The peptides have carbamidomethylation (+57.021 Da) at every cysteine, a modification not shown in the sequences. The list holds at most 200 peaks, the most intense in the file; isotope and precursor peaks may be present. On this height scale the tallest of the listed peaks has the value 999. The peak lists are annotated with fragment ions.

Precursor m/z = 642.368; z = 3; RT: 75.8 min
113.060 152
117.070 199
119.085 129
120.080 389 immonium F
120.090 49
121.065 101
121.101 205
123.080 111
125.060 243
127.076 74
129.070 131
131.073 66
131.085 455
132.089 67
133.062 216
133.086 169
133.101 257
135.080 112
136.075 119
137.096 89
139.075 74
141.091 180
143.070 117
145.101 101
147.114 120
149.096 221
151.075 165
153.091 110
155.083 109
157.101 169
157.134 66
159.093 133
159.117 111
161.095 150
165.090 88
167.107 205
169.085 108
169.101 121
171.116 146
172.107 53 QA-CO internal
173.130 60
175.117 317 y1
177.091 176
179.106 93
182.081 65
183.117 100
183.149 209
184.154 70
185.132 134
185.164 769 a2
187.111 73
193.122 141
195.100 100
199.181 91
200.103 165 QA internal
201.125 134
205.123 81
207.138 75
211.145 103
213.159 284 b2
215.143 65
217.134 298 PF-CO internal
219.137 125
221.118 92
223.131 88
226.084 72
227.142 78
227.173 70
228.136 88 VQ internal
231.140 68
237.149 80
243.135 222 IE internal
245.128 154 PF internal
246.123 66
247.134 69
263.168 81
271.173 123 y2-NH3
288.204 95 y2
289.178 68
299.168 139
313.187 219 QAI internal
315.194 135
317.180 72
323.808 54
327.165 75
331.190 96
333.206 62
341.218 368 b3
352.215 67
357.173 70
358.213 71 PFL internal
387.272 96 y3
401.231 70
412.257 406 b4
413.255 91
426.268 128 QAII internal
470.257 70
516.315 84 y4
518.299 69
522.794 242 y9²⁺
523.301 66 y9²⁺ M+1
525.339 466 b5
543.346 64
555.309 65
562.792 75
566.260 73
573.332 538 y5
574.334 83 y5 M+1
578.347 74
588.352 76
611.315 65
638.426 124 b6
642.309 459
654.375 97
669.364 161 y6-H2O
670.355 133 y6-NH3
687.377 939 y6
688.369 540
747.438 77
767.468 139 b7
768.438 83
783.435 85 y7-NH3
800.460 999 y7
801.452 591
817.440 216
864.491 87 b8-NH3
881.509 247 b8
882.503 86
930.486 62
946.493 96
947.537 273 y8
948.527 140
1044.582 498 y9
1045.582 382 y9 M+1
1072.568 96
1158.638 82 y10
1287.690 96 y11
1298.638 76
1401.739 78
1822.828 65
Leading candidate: LVQAIIENPFLNGEVIR (99%)
Modifications: none; Molecular formula: C88H145N23O25; Calculated mass: 1924.0782 Da; Bonds covered: 15 of 16; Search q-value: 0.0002; Precursor neutral mass: 1924.082 Da; Residues the ladder does not order: L1-V2

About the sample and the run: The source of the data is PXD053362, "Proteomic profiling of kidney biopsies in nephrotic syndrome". Derived from Homo sapiens. The proteins were cleaved with trypsin. Mass spectrometer Orbitrap Exploris 480, fragmentation HCD.